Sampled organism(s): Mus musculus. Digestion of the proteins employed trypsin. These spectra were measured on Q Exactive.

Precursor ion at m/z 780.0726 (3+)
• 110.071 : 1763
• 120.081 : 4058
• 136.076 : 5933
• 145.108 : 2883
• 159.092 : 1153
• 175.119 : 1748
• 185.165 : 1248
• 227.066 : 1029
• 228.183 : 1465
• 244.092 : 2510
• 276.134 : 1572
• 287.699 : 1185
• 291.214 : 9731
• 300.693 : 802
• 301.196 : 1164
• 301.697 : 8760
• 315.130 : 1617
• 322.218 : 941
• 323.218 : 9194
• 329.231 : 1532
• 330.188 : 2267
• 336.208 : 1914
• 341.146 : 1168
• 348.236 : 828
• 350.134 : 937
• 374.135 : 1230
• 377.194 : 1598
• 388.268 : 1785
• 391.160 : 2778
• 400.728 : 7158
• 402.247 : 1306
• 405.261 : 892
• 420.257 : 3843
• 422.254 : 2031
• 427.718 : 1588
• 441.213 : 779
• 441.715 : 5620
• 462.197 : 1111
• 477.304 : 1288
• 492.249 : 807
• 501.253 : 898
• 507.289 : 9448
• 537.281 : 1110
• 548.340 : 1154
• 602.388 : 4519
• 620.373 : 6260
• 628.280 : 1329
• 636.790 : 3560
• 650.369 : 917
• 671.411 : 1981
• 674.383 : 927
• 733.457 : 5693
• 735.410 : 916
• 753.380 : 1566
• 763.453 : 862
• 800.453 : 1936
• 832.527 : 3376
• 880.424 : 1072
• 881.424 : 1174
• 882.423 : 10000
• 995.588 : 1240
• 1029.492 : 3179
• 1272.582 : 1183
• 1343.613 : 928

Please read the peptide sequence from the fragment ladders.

Since the precursor at m/z 780.0726 has charge 3+, its neutral mass is 2337.196 Da.

y ions, from the C-terminus, starting at water plus a proton (19.018):
y1 291.214: +272.196 = K(+144.10)
y2 420.257: +129.043 = E
y3 507.289: +87.032 = S
y4 620.373: +113.084 = L/I
y5 733.457: +113.084 = L/I
y6 832.527: +99.070 = V
y7 995.588: +163.061 = Y
Going from the last y ion to the whole peptide (MH+): 1342.62 = residues left unassigned

Start at 1.007 (a proton) and follow the b series from the N-terminus:
b2 330.188: +329.181 = tentatively A + N, or G + Q, after taking off the terminal +144.10, order unknown
b3 602.388: +272.200 = K(+144.10)
b4 753.380: +150.992 = C(+47.98)
b5 882.423: +129.043 = E
b6 1029.492: +147.069 = F
b8 1272.582: +243.090 = tentatively D + Q, or E + N, or G + W, order unknown
b9 1343.613: +71.031 = A

Partial sequence: <gap 329.181>K[iTRAQ4plex]C[Trioxidation]EF<gap 243.090>AYVLLSEK[iTRAQ4plex]. Read L as L or I.

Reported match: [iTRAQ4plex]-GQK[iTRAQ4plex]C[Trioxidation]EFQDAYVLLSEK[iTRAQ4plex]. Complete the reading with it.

[iTRAQ4plex]-GQ accounts for the 329.181 gap (calc. 329.182).
QD accounts for the 243.090 gap (calc. 243.086).
Its calculated mass is 2337.189 Da, and the precursor gives 2337.196.

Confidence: 90%
Assignments: 291.214 y1, 420.257 y2, 507.289 y3, 620.373 y4, 733.457 y5, 832.527 y6, 995.588 y7, 330.188 b2, 602.388 b3, 301.697 b3^2, 753.380 b4, 377.194 b4^2, 882.423 b5, 441.715 b5^2, 1029.492 b6, 1272.582 b8, 636.790 b8^2, 1343.613 b9, 402.247 y2-H2O, 628.280 b8-NH3^2, 244.092 QD internal, 276.134 FQ internal, 315.130 QDA internal, 350.134 DAY internal, 391.160 FQD internal, 462.197 FQDA internal, 120.081 Imm-F, 136.076 Imm-Y, 145.108 cleaved tag